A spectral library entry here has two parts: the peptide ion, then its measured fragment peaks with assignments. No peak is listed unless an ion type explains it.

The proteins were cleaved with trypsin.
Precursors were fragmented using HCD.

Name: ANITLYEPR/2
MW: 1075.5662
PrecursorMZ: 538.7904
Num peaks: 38
84.045 4 immonium E-H2O
86.097 89 immonium L/I
87.056 3 immonium N
102.055 3 immonium E
112.087 4 immonium R-NH3
136.075 36 immonium Y
158.092 15 a2+
169.060 34 b2-NH3+
175.119 30 y1+
186.087 100 b2+
187.144 12 int IT-CO
197.128 6 int IT-H2O
200.139 9 int NI-CO
215.139 12 int IT
228.134 3 int NI
249.159 3 int LY-CO
255.145 30 y2-NH3+
265.117 3 int YE-CO
271.176 6 a3+
272.171 87 y2+
277.155 2 int LY
282.144 3 b3-NH3+
293.112 3 int YE
299.170 7 b3+
311.171 17 int NIT-H2O
329.181 4 int NIT
378.201 2 int TLY
382.208 6 b4-H2O+
383.192 9 b4-NH3+
384.187 3 y3-NH3+
400.219 3 b4+
401.214 6 y3+
507.243 2 int TLYE
564.276 33 y4+
677.360 37 y5+
760.400 2 y6-H2O+
778.407 61 y6+
891.492 15 y7+
Estimated probability: 0.99

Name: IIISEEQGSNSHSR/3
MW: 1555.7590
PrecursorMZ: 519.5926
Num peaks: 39
110.072 17 immonium H
112.087 2 immonium R-NH3
158.092 2 y1-NH3+
173.128 10 int IS-CO
175.119 21 y1+
183.113 10 int IS-H2O
189.087 23 int SE-CO
199.071 7 int SE-H2O
199.181 100 a2+
201.123 9 int IS
202.080 2 int SN
217.082 28 int SE
225.099 3 int SH
227.175 38 b2+
231.097 4 int EE-CO
240.098 9 int EQ-H2O
241.081 9 int EE-H2O
258.109 6 int EQ
259.092 3 int EE
262.151 16 y2+
346.125 9 int SEE
382.183 2 y3-NH3+
399.209 8 y3+
459.206 2 int ISEE
486.241 10 y4+
600.286 10 y5+
687.319 13 y6+
726.329 2 y7-H2O+
727.318 8 y7-NH3+
744.340 47 y7+
854.383 2 y8-H2O+
855.373 10 y8-NH3+
872.391 15 y8+
983.438 3 y9-H2O+
984.419 3 y9-NH3+
1001.437 15 y9+
1130.473 2 y10+
1200.501 2 y11-NH3+
1217.513 11 y11+
Estimated probability: 0.99

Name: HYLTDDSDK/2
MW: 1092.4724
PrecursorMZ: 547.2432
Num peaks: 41
84.081 19 immonium K-NH3
86.097 3 immonium L/I
88.040 4 immonium D
101.108 1 immonium K
110.072 100 immonium H
129.102 17 y1-H2O+
130.086 11 y1-NH3+
136.076 7 immonium Y
147.113 16 y1+
203.066 2 int DS
215.140 2 int LT
217.082 2 int TD
231.062 1 int DD
244.129 2 y2-H2O+
249.160 4 int YL-CO
262.140 9 y2+
273.135 34 a2+
277.155 3 int YL
300.084 2 int DDS-H2O
301.130 29 b2+
318.094 1 int DDS
331.162 2 y3-H2O+
332.108 3 int TDD
349.172 13 y3+
396.203 10 b3-H2O+
414.215 2 b3+
419.141 2 int TDDS
445.196 1 int LTDD
446.190 1 y4-H2O+
464.200 9 y4+
497.255 2 b4-H2O+
515.258 2 b4+
579.226 4 y5+
630.291 3 b5+
662.260 2 y6-H2O+
680.273 8 y6+
745.318 2 b6+
775.348 2 y7-H2O+
793.357 12 y7+
947.372 1 b8+
956.421 8 y8+
Estimated probability: 0.99